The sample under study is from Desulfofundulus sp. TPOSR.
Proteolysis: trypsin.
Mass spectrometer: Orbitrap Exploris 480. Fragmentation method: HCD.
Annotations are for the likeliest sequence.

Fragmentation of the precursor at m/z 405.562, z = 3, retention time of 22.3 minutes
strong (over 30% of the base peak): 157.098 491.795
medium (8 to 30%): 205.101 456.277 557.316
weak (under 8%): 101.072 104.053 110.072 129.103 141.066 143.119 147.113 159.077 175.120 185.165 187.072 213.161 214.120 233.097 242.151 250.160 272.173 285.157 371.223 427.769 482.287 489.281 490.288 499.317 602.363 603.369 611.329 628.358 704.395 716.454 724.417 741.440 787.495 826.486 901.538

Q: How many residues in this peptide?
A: Peptide length = 11 residues.

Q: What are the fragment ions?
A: y1 +R 175.120, y2 +P 272.173, y4 +AR 499.317, y4^2 250.160, y5 +E 628.358, y6 +L 741.440, y6^2 371.223, y7^2 +L 427.769, y8^2 +G 456.277, y9^2 +A 491.795, y10^2 +M 557.316, b2 +TM 233.097, y4-NH3 482.287, y5-NH3 611.329, y6-NH3 724.417, a2 205.101, int AGL 242.151, Imm-M 104.053

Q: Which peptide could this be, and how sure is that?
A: TMAGLLEARPR
Certainty: 99%
Other possibilities: none found

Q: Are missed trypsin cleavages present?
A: None were missed.

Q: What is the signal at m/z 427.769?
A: m/z 427.769 is labelled y7^2, which refers to the last 7 residues (LLEARPR), charge 2+.

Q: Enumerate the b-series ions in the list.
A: b2.